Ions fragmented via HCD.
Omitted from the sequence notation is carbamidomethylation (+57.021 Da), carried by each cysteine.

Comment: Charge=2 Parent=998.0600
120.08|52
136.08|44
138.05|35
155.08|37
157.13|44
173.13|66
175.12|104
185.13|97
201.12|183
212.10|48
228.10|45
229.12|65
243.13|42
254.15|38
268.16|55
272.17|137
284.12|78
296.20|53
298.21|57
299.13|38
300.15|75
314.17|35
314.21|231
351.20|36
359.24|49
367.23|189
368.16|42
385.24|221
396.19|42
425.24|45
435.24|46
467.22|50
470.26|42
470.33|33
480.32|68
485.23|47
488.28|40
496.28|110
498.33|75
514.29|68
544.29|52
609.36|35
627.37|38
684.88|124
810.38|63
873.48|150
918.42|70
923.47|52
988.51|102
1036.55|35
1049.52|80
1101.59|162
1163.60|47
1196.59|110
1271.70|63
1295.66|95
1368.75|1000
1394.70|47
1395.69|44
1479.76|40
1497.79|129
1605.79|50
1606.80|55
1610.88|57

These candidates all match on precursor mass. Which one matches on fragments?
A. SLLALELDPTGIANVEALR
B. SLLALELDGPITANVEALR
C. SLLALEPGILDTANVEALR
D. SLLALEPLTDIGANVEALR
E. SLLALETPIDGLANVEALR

(C)
Tally of matched b and y ions: 12 for A, 13 for B, 16 for C, 13 for D and 12 for E.

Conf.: near certain
Marked peaks: y1 = 175.12; y3 = 359.24; y4 = 488.28; y8 = 873.48; y9 = 988.51; y10 = 1101.59; y12 = 1271.70; y13 = 1368.75; y13^2 = 684.88; y14 = 1497.79; y15 = 1610.88; b2 = 201.12; b3 = 314.21; b4 = 385.24; b5 = 498.33; b6 = 627.37; b3-18 = 296.20; b4-18 = 367.23; b5-18 = 480.32; b6-18 = 609.36; a2 = 173.13; a5 = 470.33; int PG = 155.08; int LA-28 = 157.13; int LA = 185.13; int LD = 229.12; int LE = 243.13; int PGI = 268.16; int EPG = 284.12; int LLA = 298.21; int VEA = 300.15; int ALE = 314.17; int PGILD = 496.28